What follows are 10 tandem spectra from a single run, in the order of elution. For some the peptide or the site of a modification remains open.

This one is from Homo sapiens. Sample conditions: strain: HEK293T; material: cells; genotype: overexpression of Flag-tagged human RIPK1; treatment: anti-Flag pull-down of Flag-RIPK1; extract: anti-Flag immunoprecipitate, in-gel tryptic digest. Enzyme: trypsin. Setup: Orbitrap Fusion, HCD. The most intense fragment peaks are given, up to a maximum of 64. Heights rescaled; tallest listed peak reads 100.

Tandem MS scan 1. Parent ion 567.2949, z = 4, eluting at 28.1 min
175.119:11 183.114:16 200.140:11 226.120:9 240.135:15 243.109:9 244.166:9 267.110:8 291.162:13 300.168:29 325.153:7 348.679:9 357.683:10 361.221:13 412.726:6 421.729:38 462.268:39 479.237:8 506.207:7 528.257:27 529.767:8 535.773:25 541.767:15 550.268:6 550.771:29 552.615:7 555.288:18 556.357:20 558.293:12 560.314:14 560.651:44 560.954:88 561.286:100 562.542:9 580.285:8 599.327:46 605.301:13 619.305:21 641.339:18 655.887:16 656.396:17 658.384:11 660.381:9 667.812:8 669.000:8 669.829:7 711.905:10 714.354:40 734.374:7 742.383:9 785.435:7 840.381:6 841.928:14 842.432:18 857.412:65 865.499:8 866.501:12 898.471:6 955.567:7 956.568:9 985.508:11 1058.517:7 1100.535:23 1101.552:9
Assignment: QVN[Deamidated]QISGAHNTSDKQTPSKPK, probability 20%; Q[Deamidated]VNQISGAHNTSDKQTPSKPK, probability 5%; QVNQ[Deamidated]ISGAHNTSDKQTPSKPK, probability 5%; QVNQISGAHNTSDKQTPSKPK isolated at M+1, probability 5%
Deamidation and a 13C precursor both add about 1 Da.
Neutral mass: 2265.150 Da
Identified fragments for the leading candidate: a2 200.14 | y2 244.17 | b3-H2O 325.15 | y13 2+ 734.37 | y16 2+ 841.93 | y16 2+ iso1 842.43 | y17 2+ 898.47

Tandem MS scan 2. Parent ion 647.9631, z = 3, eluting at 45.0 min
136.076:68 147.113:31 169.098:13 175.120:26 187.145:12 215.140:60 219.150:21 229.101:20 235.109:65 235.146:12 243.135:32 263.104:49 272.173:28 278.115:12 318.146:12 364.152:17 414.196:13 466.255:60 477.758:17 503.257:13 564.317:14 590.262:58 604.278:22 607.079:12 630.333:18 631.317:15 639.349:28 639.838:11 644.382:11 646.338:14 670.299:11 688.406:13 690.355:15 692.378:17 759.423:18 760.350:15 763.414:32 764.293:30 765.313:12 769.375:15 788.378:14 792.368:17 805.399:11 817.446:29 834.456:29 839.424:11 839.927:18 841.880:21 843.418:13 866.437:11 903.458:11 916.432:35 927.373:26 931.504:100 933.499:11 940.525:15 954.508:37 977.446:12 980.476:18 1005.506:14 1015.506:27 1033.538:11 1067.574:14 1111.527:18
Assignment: FVFHQEQVYC[Propionamide]PDC[Carbamidomethyl]AK, probability 40%
Neutral mass: 1940.867 Da
Identified fragments: Y immonium 136.08 | y1 147.11 | a2 219.15 | y5 590.26 | b6 788.38 | b7 916.43 | y7 927.37 | b8 1015.51

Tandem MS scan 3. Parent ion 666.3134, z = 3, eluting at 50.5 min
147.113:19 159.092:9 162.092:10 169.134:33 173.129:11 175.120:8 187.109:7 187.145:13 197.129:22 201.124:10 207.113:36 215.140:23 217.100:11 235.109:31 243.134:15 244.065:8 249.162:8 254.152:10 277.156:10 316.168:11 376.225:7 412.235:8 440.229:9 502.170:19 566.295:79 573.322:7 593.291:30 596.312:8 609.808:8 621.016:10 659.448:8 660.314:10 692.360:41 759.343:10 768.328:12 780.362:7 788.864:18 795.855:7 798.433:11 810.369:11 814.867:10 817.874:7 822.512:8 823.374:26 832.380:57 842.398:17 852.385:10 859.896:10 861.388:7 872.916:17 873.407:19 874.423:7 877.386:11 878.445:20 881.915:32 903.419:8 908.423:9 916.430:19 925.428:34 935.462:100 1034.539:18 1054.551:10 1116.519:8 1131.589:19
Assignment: FSVSGEGEGDATYGKLTLK plus a calcium ion in place of two protons (+37.947 Da), site not determined, probability 40%
Neutral mass: 1995.918 Da
Identified fragments: y1 147.11 | a2 207.11 | b2-H2O 217.10 | b2 235.11 | b3-H2O 316.17 | y6 659.45 | precursor-H2O 3+ 660.31 | y15 2+ 788.86 | y7 822.51 | y16-H2O 2+ 823.37 | y16 2+ 832.38 | y17-H2O 2+ 872.92 | y17-NH3 2+ 873.41 | y17 2+ 881.92 | y18-H2O 2+ 916.43 | y18 2+ 925.43

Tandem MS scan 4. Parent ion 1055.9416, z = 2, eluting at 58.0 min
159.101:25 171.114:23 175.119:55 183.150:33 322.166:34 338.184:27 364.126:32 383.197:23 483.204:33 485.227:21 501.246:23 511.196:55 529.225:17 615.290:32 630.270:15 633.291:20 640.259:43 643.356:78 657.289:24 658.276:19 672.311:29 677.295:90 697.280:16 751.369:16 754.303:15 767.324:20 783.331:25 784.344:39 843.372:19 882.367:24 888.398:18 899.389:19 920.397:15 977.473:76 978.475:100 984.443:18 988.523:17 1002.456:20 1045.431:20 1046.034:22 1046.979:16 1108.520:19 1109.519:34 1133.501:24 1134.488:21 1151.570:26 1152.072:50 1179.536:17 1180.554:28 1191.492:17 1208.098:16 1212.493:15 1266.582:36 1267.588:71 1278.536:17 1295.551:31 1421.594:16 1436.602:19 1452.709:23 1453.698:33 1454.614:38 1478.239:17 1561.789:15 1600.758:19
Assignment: GLEDNQGGQYESW[Dioxidation]NYYR, probability 85%
Mods: dioxidation on W13; Neutral mass: 2109.869 Da
Identified fragments: b2 171.11 | y1 175.12 | y2 338.18 | y3 501.25 | b5 529.23 | y4 615.29 | b6-NH3 640.26 | b6 657.29 | b7-NH3 697.28 | b8-NH3 754.30 | y12-NH3 2+ 783.33 | b9-NH3 882.37 | b9 899.39 | y6 920.40 | b10-NH3 1045.43 | b11 1191.49 | y8 1212.49 | b12 1278.54 | y11-H2O 1436.60 | y11 1454.61

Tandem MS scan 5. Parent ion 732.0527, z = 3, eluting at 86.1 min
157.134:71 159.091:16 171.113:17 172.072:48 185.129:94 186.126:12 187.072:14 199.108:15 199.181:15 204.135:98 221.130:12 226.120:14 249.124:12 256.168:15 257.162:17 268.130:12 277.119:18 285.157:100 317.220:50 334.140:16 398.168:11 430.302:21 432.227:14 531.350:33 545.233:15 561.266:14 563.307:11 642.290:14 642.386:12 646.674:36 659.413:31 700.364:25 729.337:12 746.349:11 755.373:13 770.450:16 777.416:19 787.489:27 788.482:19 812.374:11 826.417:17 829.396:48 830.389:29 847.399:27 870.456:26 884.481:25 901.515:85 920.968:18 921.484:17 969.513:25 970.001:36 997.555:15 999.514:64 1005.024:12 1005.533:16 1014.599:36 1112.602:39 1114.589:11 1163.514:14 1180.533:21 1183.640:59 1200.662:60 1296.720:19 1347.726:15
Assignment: ALAPTWEQLALGLEHSETVK isolated at M+1, probability 70%
Neutral mass: 2193.136 Da (M+1 peak)
Identified fragments: a2 157.13 | W immonium 159.09 | b2 185.13 | b3 256.17 | y5 563.31 | int(PTWEQ) 642.29 | y17 3+ 646.67 | y6 700.36 | int(PTWEQL) 755.37 | y14 2+ 777.42 | y7-NH3 812.37 | y15 2+ 870.46 | y17 2+ 969.51 | y9 999.51 | y18 2+ 1005.02 | y18 2+ iso1 1005.53 | y10 1112.60 | y11 1183.64 | y12 1296.72 | b13-NH3 1347.73

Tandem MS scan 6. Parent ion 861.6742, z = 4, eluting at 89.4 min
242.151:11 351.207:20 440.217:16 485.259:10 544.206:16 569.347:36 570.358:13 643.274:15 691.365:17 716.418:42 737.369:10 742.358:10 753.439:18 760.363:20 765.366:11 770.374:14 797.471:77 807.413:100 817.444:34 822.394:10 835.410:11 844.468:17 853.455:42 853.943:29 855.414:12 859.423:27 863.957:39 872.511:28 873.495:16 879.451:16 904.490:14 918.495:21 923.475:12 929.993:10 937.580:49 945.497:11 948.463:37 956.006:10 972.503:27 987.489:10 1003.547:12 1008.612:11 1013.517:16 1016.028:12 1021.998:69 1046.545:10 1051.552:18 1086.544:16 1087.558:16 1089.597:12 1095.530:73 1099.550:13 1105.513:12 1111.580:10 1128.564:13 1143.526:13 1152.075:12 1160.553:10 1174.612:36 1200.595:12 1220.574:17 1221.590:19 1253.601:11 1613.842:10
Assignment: RVPLPPELVEQFGHMQC[Carbamidomethyl]NC[Carbamidomethyl]M[Oxidation]MGVFPPISR isolated at M+1, probability 55%
Neutral mass: 3442.668 Da (M+1 peak)
Identified fragments: y5 569.35 | y6 716.42 | y7-H2O 797.47 | y28 4+ 822.39 | y8 872.51 | b16 2+ 929.99 | y9 1003.55 | b20 2+ 1220.57

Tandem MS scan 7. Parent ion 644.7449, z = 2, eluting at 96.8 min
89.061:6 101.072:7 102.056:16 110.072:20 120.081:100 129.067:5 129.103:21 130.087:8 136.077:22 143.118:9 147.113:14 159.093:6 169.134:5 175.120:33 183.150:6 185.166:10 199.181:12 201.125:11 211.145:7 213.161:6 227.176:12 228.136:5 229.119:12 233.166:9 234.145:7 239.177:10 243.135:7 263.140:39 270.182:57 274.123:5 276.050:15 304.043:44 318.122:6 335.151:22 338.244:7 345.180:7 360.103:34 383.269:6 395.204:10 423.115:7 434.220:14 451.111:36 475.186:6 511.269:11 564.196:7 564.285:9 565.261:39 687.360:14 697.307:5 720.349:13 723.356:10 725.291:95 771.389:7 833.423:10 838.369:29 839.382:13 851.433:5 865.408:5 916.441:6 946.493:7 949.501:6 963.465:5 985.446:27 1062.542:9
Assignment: C[Pyro-carbamidomethyl]C[Carbamidomethyl]FLC[Carbamidomethyl]MVC[Carbamidomethyl]R, probability 90%
Mods: cyclised carbamidomethylation on C1, carbamidomethylation on C2, carbamidomethylation on C5 and carbamidomethylation on C8; Neutral mass: 1287.475 Da
Identified fragments: F immonium 120.08 | y1 175.12 | int(LC[Carbamidomethyl]) 274.12 | a2 276.05 | b2 304.04 | y2-NH3 318.12 | y2 335.15 | a3 423.12 | y3 434.22 | b3 451.11 | b4 564.20 | y4 565.26 | y5 725.29 | y6 838.37 | y7 985.45

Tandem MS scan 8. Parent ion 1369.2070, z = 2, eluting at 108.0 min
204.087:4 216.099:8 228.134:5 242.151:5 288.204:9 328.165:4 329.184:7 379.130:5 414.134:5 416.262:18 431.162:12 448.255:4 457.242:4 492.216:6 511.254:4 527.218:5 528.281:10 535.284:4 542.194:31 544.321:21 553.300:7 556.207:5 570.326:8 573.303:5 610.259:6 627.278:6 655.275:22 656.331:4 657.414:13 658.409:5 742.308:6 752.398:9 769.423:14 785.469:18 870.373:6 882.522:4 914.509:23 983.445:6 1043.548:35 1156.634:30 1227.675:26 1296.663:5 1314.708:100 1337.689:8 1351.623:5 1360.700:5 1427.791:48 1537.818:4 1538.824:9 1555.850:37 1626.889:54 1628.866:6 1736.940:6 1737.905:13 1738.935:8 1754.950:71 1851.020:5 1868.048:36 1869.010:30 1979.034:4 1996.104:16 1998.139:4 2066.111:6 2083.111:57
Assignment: YC[Trioxidation]VQLSQIQAQISALEEQLQQIR, probability 85%
Mods: trioxidation on C2; Neutral mass: 2736.399 Da
Identified fragments: int(SQ) 216.10 | int(VQ) 228.13 | int(QL) 242.15 | y2 288.20 | int(QAQ) 328.17 | int(QLS) 329.18 | int(C[Trioxidation]VQ) 379.13 | b3 414.13 | y3 416.26 | int(QLSQ) 457.24 | int(C[Trioxidation]VQL) 492.22 | b4 542.19 | y4 544.32 | b5 655.28 | y5 657.41 | b6 742.31 | y13-H2O 2+ 769.42 | y6 785.47 | b7 870.37 | y7 914.51 | b8 983.45 | y8 1043.55 | y9 1156.63 | y10 1227.68 | y11 1314.71 | precursor-NH3 2+ 1360.70 | y12 1427.79 | y13-H2O 1537.82 | y13-NH3 1538.82 | y13 1555.85 | y14 1626.89 | y15-H2O 1736.94 | y15-NH3 1737.91 | y15 1754.95 | y16-NH3 1851.02 | y16 1868.05 | y17-NH3 1979.03 | y17 1996.10 | y18-NH3 2066.11 | y18 2083.11

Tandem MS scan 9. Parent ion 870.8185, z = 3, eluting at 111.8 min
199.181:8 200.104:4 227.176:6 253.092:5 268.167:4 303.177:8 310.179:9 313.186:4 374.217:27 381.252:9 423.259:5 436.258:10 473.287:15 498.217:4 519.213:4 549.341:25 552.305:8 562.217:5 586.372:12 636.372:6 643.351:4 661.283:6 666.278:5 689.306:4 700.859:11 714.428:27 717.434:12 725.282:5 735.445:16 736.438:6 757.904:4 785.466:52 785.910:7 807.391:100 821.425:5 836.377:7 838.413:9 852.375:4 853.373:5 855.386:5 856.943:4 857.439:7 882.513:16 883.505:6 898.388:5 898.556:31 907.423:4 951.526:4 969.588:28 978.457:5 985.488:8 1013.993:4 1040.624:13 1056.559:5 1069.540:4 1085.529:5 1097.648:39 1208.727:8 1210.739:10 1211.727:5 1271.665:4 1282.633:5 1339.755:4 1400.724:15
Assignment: PAPGLISVFSSSQELGAALAQLVAQR, probability 99%
Mods: none; Neutral mass: 2609.434 Da
Identified fragments: int(LI-CO) 199.18 | int(AQ) 200.10 | int(LI) 227.18 | int(PGL) 268.17 | y2 303.18 | int(LAQ) 313.19 | y3 374.22 | int(PGLI) 381.25 | b5 436.26 | y4 473.29 | b6 549.34 | y5 586.37 | b7 636.37 | y6 714.43 | b8-H2O 717.43 | b8 735.45 | y7 785.47 | b9 882.51 | y8 898.56 | b10-H2O 951.53 | y9 969.59 | y10 1040.62 | y11 1097.65 | y12 1210.74 | b13 1271.67 | y13 1339.76 | b14 1400.72

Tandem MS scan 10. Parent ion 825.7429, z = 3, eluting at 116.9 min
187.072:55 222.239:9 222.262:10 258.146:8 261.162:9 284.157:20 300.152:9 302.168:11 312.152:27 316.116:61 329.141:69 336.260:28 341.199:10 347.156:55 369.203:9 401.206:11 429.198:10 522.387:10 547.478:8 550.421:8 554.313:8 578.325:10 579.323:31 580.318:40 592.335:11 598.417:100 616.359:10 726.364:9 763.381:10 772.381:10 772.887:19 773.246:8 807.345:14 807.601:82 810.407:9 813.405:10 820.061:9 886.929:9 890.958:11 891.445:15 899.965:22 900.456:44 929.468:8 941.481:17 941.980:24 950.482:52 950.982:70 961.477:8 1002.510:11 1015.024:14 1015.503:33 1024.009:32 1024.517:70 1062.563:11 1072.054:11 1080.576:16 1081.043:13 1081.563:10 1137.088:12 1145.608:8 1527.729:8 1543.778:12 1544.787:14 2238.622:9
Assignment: GEELFTGVVPILVELDGDVNGHK plus a potassium ion in place of a proton (+37.956 Da), site not determined, probability 40%
Neutral mass: 2474.207 Da
Identified fragments: b2 187.07 | int(TGV) 258.15 | b3 316.12 | y3 341.20 | a4 401.21 | b4 429.20 | y5 554.31 | y7 726.36 | y14-H2O 2+ 763.38 | y14 2+ 772.38 | y15-NH3 2+ 813.41 | precursor-NH3 3+ 820.06 | y17-H2O 2+ 890.96 | y17-NH3 2+ 891.45 | y17 2+ 899.97 | y18-H2O 2+ 941.48 | y18-NH3 2+ 941.98 | y18 2+ 950.48 | y18 2+ iso1 950.98 | y19-H2O 2+ 1015.02 | y19-NH3 2+ 1015.50 | y19 2+ 1024.01 | y19 2+ iso1 1024.52 | y20-NH3 2+ 1072.05 | y20 2+ 1080.58 | y14 1543.78 | y14 iso1 1544.79